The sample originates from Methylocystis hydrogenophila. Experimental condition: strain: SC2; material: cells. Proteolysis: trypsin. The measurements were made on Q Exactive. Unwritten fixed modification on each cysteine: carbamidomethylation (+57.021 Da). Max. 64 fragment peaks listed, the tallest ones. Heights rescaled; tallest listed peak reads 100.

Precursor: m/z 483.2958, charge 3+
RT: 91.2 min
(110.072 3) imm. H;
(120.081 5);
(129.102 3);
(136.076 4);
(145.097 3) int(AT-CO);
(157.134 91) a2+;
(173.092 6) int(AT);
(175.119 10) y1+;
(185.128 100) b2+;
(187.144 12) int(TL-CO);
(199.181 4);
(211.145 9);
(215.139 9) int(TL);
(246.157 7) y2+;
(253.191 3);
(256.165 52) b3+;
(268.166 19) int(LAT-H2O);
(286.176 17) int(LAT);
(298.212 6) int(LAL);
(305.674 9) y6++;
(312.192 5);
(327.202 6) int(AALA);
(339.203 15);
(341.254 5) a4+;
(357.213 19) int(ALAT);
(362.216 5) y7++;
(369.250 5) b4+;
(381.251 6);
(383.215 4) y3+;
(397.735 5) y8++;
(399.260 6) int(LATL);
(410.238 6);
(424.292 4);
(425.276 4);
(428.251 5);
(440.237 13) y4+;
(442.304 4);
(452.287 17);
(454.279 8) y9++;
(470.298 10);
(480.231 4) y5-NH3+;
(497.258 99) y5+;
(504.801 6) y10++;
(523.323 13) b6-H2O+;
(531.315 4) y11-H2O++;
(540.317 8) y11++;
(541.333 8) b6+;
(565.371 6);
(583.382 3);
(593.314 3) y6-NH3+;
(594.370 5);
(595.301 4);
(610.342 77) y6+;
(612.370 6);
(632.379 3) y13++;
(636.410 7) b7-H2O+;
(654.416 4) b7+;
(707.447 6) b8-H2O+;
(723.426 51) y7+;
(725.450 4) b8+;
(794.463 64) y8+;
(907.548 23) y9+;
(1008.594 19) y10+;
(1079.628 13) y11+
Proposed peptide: LAALATLALLGGHAR
How sure: 0.99
PTMs: none | Theoretical neutral mass: 1446.8671 Da | Matched intensity: 87% | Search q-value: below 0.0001 | Observed mass: 1446.866 Da | Order not shown by the fragments: L1-A2